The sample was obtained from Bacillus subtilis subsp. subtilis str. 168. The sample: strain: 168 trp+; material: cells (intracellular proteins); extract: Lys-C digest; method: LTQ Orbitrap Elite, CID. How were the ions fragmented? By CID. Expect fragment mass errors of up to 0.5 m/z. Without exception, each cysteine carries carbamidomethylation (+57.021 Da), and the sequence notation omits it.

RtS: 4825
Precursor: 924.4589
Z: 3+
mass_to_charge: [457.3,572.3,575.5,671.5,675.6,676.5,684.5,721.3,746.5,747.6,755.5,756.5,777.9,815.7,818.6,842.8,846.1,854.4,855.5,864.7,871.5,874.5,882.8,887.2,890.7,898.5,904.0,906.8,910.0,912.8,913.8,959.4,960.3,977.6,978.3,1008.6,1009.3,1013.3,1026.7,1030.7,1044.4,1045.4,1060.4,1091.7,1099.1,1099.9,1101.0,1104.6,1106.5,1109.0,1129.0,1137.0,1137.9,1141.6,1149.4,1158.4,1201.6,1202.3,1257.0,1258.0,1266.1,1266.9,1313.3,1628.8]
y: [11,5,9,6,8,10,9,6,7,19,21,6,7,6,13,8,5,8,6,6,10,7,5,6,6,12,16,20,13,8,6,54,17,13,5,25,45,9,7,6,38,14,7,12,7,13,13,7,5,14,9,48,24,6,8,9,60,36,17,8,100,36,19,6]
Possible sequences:
- EEVVDPEDIDMLQDLVLAATN[Deamidated]EALK - probable
Modifications: deamidation on N21
Molecular formula: C119H195N27O46S
Theoretical neutral mass: 2770.3470 Da
Mass error: +2.8 ppm
Source protein: Nucleoid-associated protein YaaK (yaaK, P24281)
Organism: Bacillus subtilis
Order taken from the database: E1-V4, D5-I9, M11-D14, V16-L17, N21-L24
Fragment ions: b4 = 457.3, y5 = 575.5, y6 = 676.5, b12-H2O 2+ = 684.5, y7 = 747.6, y8 = 818.6, y16-H2O 2+ = 864.7, b15 2+ = 871.5, b17 2+ = 977.6, b18 2+ = 1013.3, b9 = 1026.7, y10 = 1030.7, y20-H2O 2+ = 1091.7, b20 2+ = 1099.1, b10 = 1141.6, y21 2+ = 1158.4, b23 2+ or y23 2+ = 1257.0, b24 2+ = 1313.3, b14 = 1628.8